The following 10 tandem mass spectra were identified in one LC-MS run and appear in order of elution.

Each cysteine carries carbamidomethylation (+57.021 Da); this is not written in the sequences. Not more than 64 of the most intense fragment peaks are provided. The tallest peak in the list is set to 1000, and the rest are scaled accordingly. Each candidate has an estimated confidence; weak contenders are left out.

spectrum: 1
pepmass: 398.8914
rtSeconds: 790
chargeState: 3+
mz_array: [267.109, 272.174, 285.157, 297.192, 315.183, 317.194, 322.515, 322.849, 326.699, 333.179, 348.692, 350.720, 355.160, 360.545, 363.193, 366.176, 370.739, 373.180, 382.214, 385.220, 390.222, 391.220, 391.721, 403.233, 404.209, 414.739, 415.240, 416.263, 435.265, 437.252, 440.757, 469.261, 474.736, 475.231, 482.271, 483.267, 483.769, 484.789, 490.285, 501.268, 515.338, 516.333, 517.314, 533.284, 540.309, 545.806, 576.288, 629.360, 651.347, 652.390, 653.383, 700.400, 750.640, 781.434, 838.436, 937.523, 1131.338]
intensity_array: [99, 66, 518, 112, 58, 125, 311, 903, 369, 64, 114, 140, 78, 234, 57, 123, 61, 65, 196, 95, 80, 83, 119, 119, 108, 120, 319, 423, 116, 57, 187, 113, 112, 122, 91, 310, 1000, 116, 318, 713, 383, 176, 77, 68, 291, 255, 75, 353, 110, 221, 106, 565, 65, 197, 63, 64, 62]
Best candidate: SQVVEHVVAAR (confidence 0.99)
Mods: none
Error: +0.6 ppm
Peak identities: 317.19 [y_3], 416.26 [y_4], 515.34 [y_5], 652.39 [y_6], 326.70 [y_6 2+], 781.43 [y_7], 391.22 [y_7 2+], 440.76 [y_8 2+], 490.29 [y_9 2+], 382.21 [y_7-H2O 2+], 545.81 [y_10-NH3 2+], 366.18 [internal-VEH]

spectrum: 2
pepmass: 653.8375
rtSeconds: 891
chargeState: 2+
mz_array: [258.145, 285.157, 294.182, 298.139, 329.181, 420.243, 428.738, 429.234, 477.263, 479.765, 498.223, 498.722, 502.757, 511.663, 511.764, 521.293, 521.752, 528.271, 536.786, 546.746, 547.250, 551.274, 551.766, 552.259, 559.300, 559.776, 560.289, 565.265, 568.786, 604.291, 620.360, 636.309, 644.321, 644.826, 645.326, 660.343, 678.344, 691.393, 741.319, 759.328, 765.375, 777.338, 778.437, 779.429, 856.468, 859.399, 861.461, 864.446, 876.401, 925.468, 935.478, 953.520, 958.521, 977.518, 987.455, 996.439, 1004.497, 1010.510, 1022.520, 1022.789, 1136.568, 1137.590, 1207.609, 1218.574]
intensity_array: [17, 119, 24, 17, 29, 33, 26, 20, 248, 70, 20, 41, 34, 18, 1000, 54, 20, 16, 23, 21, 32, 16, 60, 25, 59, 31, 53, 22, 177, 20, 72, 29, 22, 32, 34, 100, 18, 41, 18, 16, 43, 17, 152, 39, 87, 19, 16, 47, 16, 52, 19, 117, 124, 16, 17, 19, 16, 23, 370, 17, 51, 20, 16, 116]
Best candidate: VANPM(+15.99)SAVTSSVK (confidence 0.99)
Mods: oxidation on M5
Error: +0.5 ppm
Peak identities: 420.24 [y_4], 521.29 [y_5], 620.36 [y_6], 691.39 [y_7], 778.44 [y_8], 925.47 [y_9], 1022.52 [y_10], 511.76 [y_10 2+], 1136.57 [y_11], 568.79 [y_11 2+], 1207.61 [y_12], 604.29 [y_12 2+], 285.16 [b_3], 958.52 [y_10-CH4SO], 1004.50 [y_10-H2O], 479.77 [y_10-CH4SO 2+], 502.76 [y_10-H2O 2+], 536.79 [y_11-CH4SO 2+], 559.78 [y_11-H2O 2+], 644.83 [precursor-H2O 2+], 645.33 [precursor-NH3 2+], 258.15 [internal-SAV]
Likely co-fragmented peptide: GSGSTATNTVQPPVTGGAAQR/3 at m/z 653.00, with 559.30 [y_6], 660.34 [y_7], 777.34 [b_9], 856.47 [y_9], 953.52 [y_10]

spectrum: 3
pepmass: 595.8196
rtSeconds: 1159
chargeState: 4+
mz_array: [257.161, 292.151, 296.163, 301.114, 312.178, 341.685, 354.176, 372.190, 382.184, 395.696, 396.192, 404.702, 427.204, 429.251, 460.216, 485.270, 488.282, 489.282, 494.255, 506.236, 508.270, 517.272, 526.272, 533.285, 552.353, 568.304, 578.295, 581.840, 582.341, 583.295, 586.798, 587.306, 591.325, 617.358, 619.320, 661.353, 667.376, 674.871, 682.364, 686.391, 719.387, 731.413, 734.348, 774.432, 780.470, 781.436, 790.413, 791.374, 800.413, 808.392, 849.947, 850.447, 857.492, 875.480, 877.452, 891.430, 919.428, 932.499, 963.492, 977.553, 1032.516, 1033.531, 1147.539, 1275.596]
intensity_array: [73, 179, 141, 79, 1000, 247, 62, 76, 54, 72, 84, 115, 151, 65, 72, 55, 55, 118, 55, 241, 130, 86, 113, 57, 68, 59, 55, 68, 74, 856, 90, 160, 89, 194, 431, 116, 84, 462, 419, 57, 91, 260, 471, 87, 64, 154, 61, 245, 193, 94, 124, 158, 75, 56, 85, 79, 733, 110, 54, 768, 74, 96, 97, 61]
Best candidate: GREYIDGQLDAGKPVVVGVDHR (confidence 0.90)
Mods: none
Error: +8.3 ppm
Peak identities: 312.18 [y_2], 427.20 [y_3], 526.27 [y_4], 583.30 [y_5], 292.15 [y_5 2+], 682.36 [y_6], 341.69 [y_6 2+], 781.44 [y_7], 977.55 [y_9], 489.28 [y_9 2+], 581.84 [y_11 2+], 617.36 [y_12 2+], 674.87 [y_13 2+], 731.41 [y_14 2+], 506.24 [b_4], 619.32 [b_5], 734.35 [b_6], 791.37 [b_7], 396.19 [b_7 2+], 919.43 [b_8], 460.22 [b_8 2+], 1032.52 [b_9], 1147.54 [b_10], 1275.60 [b_12], 800.41 [b_15 2+], 849.95 [b_16 2+], 591.33 [a_5], 891.43 [a_8], 257.16 [internal-AGK], 301.11 [internal-DGQ], 372.19 [internal-DAGK], 582.34 [y_11 2+ M+1], 850.45 [b_16 2+ M+1]
Likely co-fragmented peptide: SATGTLQQVMR/2 at m/z 596.31, with 533.29 [y_4], 774.43 [y_6], 875.48 [y_7], 932.50 [y_8]

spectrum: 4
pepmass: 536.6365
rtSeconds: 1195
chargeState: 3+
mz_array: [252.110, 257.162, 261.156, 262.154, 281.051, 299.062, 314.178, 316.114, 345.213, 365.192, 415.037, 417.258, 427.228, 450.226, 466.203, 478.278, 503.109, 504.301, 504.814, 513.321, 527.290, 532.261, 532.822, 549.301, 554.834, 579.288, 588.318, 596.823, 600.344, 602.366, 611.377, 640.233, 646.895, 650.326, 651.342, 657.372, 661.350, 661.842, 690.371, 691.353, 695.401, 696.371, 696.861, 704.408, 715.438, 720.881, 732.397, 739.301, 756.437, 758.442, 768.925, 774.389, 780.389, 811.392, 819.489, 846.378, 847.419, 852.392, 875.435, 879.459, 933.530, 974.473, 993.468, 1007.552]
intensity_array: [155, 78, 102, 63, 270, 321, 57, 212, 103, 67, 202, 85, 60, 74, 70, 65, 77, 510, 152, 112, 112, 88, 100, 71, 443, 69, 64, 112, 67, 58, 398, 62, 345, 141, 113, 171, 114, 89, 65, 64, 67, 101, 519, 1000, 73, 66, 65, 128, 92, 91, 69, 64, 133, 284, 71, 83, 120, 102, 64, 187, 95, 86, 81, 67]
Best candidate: AEDALTPRPGAVVGVR (confidence 0.90)
Mods: none
Error: +5.3 ppm
Peak identities: 554.83 [y_11 2+], 611.38 [y_12 2+], 646.90 [y_13 2+], 704.41 [y_14 2+], 768.93 [y_15 2+], 316.11 [b_3], 257.16 [y_2-NH3], 602.37 [y_12-H2O 2+], 695.40 [y_14-H2O 2+]
Likely co-fragmented peptide: GGHDVIALDDLSGGKR/3 at m/z 537.28, with 252.11 [b_3], 417.26 [y_4], 466.20 [b_5], 579.29 [b_6], 650.33 [b_7], 732.40 [y_7], 993.47 [b_10]

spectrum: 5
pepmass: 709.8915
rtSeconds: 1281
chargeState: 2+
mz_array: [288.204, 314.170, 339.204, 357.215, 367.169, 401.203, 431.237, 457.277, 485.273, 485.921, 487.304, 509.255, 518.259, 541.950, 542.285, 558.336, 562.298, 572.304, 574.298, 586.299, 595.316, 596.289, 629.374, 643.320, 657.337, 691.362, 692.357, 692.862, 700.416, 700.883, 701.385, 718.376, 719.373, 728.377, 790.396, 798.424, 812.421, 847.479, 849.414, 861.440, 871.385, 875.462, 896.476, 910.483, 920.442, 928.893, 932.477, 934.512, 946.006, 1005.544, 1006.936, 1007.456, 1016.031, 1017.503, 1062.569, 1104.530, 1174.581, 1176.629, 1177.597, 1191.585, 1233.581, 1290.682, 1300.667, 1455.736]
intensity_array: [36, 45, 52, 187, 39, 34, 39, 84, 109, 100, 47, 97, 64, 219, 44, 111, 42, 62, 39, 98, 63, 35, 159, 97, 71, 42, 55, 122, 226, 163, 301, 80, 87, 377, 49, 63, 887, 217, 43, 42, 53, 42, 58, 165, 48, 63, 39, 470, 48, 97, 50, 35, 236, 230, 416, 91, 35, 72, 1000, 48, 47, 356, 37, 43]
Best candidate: KIDGASFAAAQLAR (confidence 0.99)
Mods: none
Error: +0.5 ppm
Peak identities: 487.30 [y_4], 558.34 [y_5], 629.37 [y_6], 700.42 [y_7], 847.48 [y_8], 934.51 [y_9], 1005.54 [y_10], 1062.57 [y_11], 1177.60 [y_12], 1290.68 [y_13], 357.22 [b_3], 485.27 [b_5], 572.30 [b_6], 719.37 [b_7], 861.44 [b_9], 932.48 [b_10], 339.20 [b_3-H2O], 457.28 [a_5], 700.88 [precursor-H2O 2+], 701.39 [precursor-NH3 2+]

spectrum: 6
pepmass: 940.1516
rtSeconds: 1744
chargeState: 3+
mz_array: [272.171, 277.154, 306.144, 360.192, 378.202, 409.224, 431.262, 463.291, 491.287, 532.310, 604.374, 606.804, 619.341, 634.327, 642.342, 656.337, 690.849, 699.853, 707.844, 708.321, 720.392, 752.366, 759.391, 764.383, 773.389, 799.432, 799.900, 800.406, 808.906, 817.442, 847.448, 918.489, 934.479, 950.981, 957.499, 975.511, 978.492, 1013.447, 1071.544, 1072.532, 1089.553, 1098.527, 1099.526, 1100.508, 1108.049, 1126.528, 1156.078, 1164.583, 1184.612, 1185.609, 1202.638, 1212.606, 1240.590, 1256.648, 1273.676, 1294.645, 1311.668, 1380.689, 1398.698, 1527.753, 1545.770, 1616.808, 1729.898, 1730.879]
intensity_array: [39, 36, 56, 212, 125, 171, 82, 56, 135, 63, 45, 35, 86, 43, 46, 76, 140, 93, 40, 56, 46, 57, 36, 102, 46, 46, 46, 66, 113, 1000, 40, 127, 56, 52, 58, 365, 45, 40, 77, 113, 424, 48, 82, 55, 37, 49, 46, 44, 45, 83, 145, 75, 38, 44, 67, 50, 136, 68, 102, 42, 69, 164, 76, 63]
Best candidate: LTYLINQDHNVSFALNGTPTSTGGLGK (confidence 0.99)
Mods: none
Error: +1.2 ppm
Peak identities: 431.26 [y_5], 532.31 [y_6], 619.34 [y_7], 720.39 [y_8], 817.44 [y_9], 409.22 [y_9 2+], 918.49 [y_10], 975.51 [y_11], 1089.55 [y_12], 1202.64 [y_13], 1273.68 [y_14], 1108.05 [y_22 2+], 1164.58 [y_23 2+], 378.20 [b_3], 491.29 [b_4], 604.37 [b_5], 1212.61 [b_10], 606.80 [b_10 2+], 1311.67 [b_11], 656.34 [b_11 2+], 1398.70 [b_12], 699.85 [b_12 2+], 1545.77 [b_13], 773.39 [b_13 2+], 1616.81 [b_14], 808.91 [b_14 2+], 1729.90 [b_15], 950.98 [b_17 2+], 799.43 [y_9-H2O], 957.50 [y_11-H2O], 1071.54 [y_12-H2O], 1072.53 [y_12-NH3], 1185.61 [y_13-NH3], 1256.65 [y_14-NH3], 1099.53 [y_22-NH3 2+], 1156.08 [y_23-NH3 2+], 360.19 [b_3-H2O], 1294.65 [b_11-NH3], 1380.69 [b_12-H2O], 690.85 [b_12-H2O 2+], 1527.75 [b_13-H2O], 764.38 [b_13-H2O 2+], 799.90 [b_14-H2O 2+], 463.29 [a_4], 1184.61 [a_10], 934.48 [precursor-NH3 3+], 277.15 [internal-YL], 306.14 [internal-SFA], 800.41 [b_14-H2O 2+ M+1]

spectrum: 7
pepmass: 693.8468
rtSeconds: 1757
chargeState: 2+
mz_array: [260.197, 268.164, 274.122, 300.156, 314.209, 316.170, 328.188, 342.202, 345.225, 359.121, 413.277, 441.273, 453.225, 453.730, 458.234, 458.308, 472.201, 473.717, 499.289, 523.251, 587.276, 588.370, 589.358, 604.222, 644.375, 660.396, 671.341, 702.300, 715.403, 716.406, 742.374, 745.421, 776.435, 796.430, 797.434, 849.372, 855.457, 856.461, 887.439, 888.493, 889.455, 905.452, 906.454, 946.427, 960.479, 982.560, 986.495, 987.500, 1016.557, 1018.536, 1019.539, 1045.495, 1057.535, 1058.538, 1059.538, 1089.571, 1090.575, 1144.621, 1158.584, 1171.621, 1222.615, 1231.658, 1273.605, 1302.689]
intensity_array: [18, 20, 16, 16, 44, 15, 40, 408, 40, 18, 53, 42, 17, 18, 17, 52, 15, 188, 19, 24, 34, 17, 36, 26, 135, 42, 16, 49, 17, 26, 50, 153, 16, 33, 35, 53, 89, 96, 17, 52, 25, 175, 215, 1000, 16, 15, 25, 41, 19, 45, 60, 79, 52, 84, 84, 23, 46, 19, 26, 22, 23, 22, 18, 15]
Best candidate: IDIVPFDEDPAR (confidence 0.99)
Mods: none
Error: -2.6 ppm
Peak identities: 458.23 [y_4], 587.28 [y_5], 702.30 [y_6], 849.37 [y_7], 946.43 [y_8], 473.72 [y_8 2+], 1045.50 [y_9], 523.25 [y_9 2+], 1158.58 [y_10], 1273.61 [y_11], 342.20 [b_3], 441.27 [b_4], 314.21 [a_3], 413.28 [a_4], 328.19 [internal-DIV], 604.22 [internal-PFDED]
Likely co-fragmented peptide: GKVVDGDAIMAICTGELVAR/3 at m/z 692.36, with 345.23 [y_3], 458.31 [y_4], 499.29 [b_5], 644.38 [y_6], 742.37 [b_8], 745.42 [y_7], 855.46 [b_9], 905.45 [y_8], 986.50 [b_10], 1018.54 [y_9], 1057.54 [b_11], 1089.57 [y_10]

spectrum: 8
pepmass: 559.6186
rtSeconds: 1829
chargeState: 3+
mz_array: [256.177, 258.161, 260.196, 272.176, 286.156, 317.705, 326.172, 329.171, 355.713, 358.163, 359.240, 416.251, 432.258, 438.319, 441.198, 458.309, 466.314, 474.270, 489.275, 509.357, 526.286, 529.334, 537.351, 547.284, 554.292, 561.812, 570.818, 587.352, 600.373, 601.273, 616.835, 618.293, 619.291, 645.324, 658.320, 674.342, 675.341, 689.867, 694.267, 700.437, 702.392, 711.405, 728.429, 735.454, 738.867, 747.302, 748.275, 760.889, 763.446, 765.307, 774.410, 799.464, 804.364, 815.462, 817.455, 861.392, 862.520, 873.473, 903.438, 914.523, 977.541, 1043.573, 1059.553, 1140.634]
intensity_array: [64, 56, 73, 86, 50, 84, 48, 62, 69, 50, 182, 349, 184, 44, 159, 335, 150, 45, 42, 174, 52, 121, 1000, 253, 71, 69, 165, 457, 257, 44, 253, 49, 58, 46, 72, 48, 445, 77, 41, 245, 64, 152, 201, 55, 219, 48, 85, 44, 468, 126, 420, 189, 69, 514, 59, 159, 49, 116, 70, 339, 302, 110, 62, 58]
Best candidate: GQEGFVWVVQDGTVR (confidence 0.90)
Mods: none
Error: +1.3 ppm
Peak identities: 432.26 [y_4], 547.28 [y_5], 675.34 [y_6], 774.41 [y_7], 873.47 [y_8], 1059.55 [y_9], 618.29 [b_6], 804.36 [b_7], 903.44 [b_8], 658.32 [y_6-NH3], 329.17 [y_6-H2O 2+], 1140.63 [y_10-H2O], 570.82 [y_10-H2O 2+], 601.27 [b_6-NH3]
Likely co-fragmented peptide: RVPLAPEVDLEVIAR/3 at m/z 559.66, with 256.18 [b_2], 359.24 [y_3], 458.31 [y_4], 466.31 [b_4], 537.35 [b_5], 587.35 [y_5], 700.44 [y_6], 763.45 [b_7], 815.46 [y_7], 862.52 [b_8], 977.54 [b_9], 1043.57 [y_9]

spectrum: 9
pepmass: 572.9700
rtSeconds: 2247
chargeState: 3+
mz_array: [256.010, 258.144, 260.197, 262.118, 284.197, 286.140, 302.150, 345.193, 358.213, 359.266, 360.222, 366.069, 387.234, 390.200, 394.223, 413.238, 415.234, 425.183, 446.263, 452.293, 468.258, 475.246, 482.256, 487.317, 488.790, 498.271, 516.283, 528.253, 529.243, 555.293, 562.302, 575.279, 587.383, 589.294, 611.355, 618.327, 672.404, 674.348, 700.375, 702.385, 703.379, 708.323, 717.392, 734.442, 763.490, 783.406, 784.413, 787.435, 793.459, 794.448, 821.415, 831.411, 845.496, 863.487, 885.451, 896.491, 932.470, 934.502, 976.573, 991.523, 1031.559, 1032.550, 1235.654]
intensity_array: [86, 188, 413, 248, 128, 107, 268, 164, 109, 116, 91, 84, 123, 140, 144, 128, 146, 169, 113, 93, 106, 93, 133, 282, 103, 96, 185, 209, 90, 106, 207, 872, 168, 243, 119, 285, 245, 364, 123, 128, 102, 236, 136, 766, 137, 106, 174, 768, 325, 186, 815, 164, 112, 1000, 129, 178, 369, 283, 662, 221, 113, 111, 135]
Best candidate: EGVPVPFGIFVGQDQK (confidence 0.99)
Mods: none
Error: -0.1 ppm
Peak identities: 390.20 [y_3], 575.28 [y_5], 674.35 [y_6], 821.42 [y_7], 934.50 [y_8], 991.52 [y_9], 1235.65 [y_11], 618.33 [y_11 2+], 286.14 [b_3], 783.41 [b_8], 896.49 [b_9], 258.14 [a_3], 302.15 [internal-PFG], 415.23 [internal-PFGI], 498.27 [internal-PVPFG], 562.30 [internal-PFGIF], 611.36 [internal-PVPFGI]
Likely co-fragmented peptide: GIIEFVEVLK/2 at m/z 573.84, with 260.20 [y_2], 284.20 [b_3], 359.27 [y_3], 413.24 [b_4], 734.44 [y_6], 863.49 [y_7], 976.57 [y_8]

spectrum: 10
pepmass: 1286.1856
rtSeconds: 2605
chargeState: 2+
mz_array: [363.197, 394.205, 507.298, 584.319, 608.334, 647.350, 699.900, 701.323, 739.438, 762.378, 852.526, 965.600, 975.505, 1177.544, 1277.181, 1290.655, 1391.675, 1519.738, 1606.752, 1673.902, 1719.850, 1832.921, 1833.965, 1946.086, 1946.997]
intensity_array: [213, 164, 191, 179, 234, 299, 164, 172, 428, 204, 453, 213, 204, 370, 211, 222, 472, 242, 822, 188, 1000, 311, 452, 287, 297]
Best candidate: TPLNSLLILSQTLSDNVDGNLTSR (confidence 0.90)
Mods: none
Error: +0.6 ppm
Peak identities: 363.20 [y_3], 647.35 [y_6], 762.38 [y_7], 1177.54 [y_11], 1391.68 [y_13], 1519.74 [y_14], 1606.75 [y_15], 1719.85 [y_16], 1832.92 [y_17], 739.44 [b_7], 852.53 [b_8], 965.60 [b_9], 608.33 [b_6-H2O], 1277.18 [precursor-H2O 2+]

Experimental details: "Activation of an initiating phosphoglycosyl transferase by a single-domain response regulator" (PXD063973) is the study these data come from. The material is from Myxococcus xanthus DK 1622. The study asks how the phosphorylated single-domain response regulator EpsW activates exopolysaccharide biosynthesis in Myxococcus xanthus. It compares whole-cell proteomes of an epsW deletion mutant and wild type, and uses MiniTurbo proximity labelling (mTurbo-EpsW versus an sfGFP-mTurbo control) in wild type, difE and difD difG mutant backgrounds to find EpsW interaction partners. Cells grown exponentially in 1% CTT broth; whole-cell SLS lysis, trypsin digest and DIA, or biotin labelling, streptavidin pull-down and on-bead digest with DDA; nanoLC C18, Orbitrap Exploris 480, HCD. Experimental condition: strain: DK1622 background; material: cells. The peptides result from digestion with trypsin. Instrument: Orbitrap Exploris 480 (fragmentation by HCD).